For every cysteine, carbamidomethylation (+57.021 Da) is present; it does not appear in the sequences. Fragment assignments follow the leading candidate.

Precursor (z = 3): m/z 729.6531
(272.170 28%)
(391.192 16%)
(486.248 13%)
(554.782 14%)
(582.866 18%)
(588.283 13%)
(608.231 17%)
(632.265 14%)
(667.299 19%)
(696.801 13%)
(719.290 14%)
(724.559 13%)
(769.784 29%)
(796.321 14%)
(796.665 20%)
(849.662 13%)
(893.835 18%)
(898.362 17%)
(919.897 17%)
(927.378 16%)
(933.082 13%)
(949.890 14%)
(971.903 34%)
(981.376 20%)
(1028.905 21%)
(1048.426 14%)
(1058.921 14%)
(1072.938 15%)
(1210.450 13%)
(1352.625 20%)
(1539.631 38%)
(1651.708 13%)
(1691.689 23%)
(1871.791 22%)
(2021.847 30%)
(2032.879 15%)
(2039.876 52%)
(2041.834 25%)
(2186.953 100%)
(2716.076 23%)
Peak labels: y11 1352.625, b11++ 632.265, b12++ 696.801, b13 1539.631, precursor 2186.953
Possible identities:
#1 DETETMKDLEAEM(ox)RDTTR [35%]
#2 DETETM(ox)KDLEAEMRDTTR [25%]
Same sequence; the site is what is uncertain.
Neutral mass: 2185.937 Da

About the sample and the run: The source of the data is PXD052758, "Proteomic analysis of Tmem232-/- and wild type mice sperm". Sample from Mus musculus. The sample: material: sperm from caudal epididymis; time: 8 weeks old; multiplexed genotypes: Tmem232 knockout and wild type. The proteins underwent trypsin digestion. MS instrument: timsTOF Pro. The software merged each recognised isotope cluster into one peak at charge 1.